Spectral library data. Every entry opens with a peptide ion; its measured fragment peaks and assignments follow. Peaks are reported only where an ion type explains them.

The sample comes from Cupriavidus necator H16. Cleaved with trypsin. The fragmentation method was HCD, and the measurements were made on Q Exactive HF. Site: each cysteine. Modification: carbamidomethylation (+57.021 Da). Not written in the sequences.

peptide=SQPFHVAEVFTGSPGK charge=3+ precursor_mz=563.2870
* 120.081:100 "immonium F"
* 129.102:20 "y1-H2O+"
* 147.113:15 "y1+"
* 188.103:9 "a2+"
* 199.072:24 "b2-NH3+"
* 204.134:12 "y2+"
* 209.140:12 "HV-CO internal"
* 216.098:90 "b2+"
* 237.135:17 "HV internal"
* 301.187:84 "y3+"
* 382.188:41 "PFH internal"
* 388.219:13 "y4+"
* 445.241:28 "y5+"
* 481.256:21 "PFHV internal"
* 546.289:43 "y6+"
* 552.294:13 "PFHVA internal"
* 614.820:48 "y12++"
* 681.336:24 "PFHVAE internal"
* 693.356:49 "y7+"
* 727.876:10 "y14-H2O++"
* 736.881:43 "y14++"
* 792.430:14 "y8+"
* 896.427:21 "b8+"
* 921.467:17 "y9+"
* 992.505:55 "y10+"
* 995.496:15 "b9+"
* 1091.574:29 "y11+"
Confidence in the match: 99%

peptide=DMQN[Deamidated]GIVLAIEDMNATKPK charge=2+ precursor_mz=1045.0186
* 219.080:32 "a2+"
* 244.166:39 "y2+"
* 247.075:20 "b2+"
* 260.106:10 "MQ internal"
* 286.140:13 "N[Deamidated]GI internal"
* 301.114:12 "QN[Deamidated]G internal"
* 372.261:14 "y3+"
* 375.133:18 "b3+"
* 385.208:12 "N[Deamidated]GIV internal"
* 473.309:10 "y4+"
* 544.344:9 "y5+"
* 547.182:23 "b5+"
* 632.270:10 "a6+"
* 658.389:9 "y6+"
* 660.266:27 "b6+"
* 759.333:20 "b7+"
* 789.429:22 "y7+"
* 800.442:15 "y15++"
* 857.956:10 "y16++"
* 872.417:10 "b8+"
* 904.456:20 "y8+"
* 913.477:11 "y17-NH3++"
* 921.986:11 "y17++"
* 943.459:9 "b9+"
* 1033.499:45 "y9+"
* 1036.512:9 "parent-NH3++"
* 1146.582:47 "y10+"
* 1217.621:100 "y11+"
* 1330.705:95 "y12+"
* 1429.773:77 "y13+"
* 1542.855:13 "y14+"
* 1599.879:9 "y15+"
* 1714.907:33 "y16+"
Confidence in the match: 99%